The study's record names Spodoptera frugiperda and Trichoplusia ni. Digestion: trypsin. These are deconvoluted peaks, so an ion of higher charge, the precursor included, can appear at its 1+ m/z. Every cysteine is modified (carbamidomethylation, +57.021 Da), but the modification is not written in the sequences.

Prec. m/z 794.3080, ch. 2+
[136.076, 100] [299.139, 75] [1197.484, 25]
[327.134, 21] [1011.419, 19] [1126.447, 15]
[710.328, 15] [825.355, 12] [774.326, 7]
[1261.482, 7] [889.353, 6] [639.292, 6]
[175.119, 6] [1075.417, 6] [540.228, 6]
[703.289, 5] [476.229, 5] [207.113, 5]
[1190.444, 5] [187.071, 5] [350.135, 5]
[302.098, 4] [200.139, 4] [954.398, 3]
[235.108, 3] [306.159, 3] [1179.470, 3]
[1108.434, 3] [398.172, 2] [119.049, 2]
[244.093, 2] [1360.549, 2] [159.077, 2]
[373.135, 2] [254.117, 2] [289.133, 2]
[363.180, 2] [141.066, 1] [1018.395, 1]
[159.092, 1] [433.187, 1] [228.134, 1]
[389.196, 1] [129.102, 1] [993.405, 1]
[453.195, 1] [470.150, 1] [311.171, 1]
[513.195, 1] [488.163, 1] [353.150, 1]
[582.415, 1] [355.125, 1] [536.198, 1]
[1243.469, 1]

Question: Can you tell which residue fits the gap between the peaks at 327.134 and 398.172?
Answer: The distance between the peaks is 71.038, which fits the residue mass of alanine (A), 71.037.

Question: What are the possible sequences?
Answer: YYADGEDAYSM(ox)MR
Probability correct: 0.98

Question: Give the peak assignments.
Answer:
* 136.08 = imm(Y)
* 159.08 = internal AD-CO
* 175.12 = y1
* 187.07 = internal AD
* 207.11 = internal YA-CO
* 235.11 = internal YA
* 244.09 = internal ADG
* 289.13 = y2-NH3
* 299.14 = a2
* 302.10 = internal DGE
* 306.16 = y2
* 327.13 = b2
* 350.14 = internal YAD
* 373.14 = internal ADGE
* 389.20 = y3-CH4SO
* 398.17 = b3
* 453.20 = y3
* 476.23 = y4-CH4SO
* 513.20 = b4
* 540.23 = y4
* 639.29 = y5-CH4SO
* 703.29 = y5
* 710.33 = y6-CH4SO
* 774.33 = y6
* 825.36 = y7-CH4SO
* 889.35 = y7
* 954.40 = y8-CH4SO
* 1011.42 = y9-CH4SO
* 1018.40 = y8
* 1075.42 = y9
* 1126.45 = y10-CH4SO
* 1190.44 = y10
* 1197.48 = y11-CH4SO
* 1243.47 = y11-H2O
* 1261.48 = y11
* 1360.55 = y12-CH4SO

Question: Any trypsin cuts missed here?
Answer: It has none.

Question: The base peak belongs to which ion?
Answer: The peak at m/z 136.076 is imm(Y): the immonium ion of tyrosine.